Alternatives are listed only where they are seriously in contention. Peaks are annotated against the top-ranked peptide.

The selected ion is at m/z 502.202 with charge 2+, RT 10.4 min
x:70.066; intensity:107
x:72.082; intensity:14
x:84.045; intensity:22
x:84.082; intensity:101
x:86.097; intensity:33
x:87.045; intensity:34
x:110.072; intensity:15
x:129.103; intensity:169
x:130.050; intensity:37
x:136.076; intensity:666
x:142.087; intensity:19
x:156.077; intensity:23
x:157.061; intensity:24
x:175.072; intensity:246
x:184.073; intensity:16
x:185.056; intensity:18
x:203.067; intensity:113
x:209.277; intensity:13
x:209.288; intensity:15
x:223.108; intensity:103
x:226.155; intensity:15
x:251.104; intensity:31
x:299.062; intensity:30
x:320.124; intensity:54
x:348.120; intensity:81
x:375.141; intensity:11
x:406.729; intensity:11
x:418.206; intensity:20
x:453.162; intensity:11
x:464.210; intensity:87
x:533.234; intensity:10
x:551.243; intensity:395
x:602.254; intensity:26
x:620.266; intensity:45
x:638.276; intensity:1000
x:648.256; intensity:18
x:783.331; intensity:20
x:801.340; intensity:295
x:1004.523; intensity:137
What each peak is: 464.210 = y4+, 551.243 = y5+ +S, 638.276 = y6+ +S, 801.340 = y7+ +Y, 203.067 = b2+ +DS, 453.162 = b4+ +YS, 783.331 = b7+ +SSR, 533.234 = y5-H2O+, 620.266 = y6-H2O+, 185.056 = b2-H2O+, 348.120 = b3-H2O+, 175.072 = a2+, 223.108 = SY-CO internal, 251.104 = SY internal, 418.206 = SSSR internal, 136.076 = imm. Y
Sequences that fit:
1) DSYSSSRSD | 0.99
Modified residues: none
Theoretical neutral mass: 1002.3890 Da
Explained intensity: 77%
Bond coverage: 5 of 8
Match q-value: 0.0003

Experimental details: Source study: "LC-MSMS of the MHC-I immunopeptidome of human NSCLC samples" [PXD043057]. Sample source (organism): Homo sapiens. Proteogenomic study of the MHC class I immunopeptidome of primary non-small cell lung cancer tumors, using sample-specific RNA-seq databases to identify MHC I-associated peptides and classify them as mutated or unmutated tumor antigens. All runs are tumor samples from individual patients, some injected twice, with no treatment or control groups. Sample conditions: material: lung tumor tissue; clinical group: non-small cell lung carcinoma; extract: MHC class I immunoprecipitation (W6/32), eluted peptides. There was no protease digestion in this experiment. Mass spectrometer: orbitrap.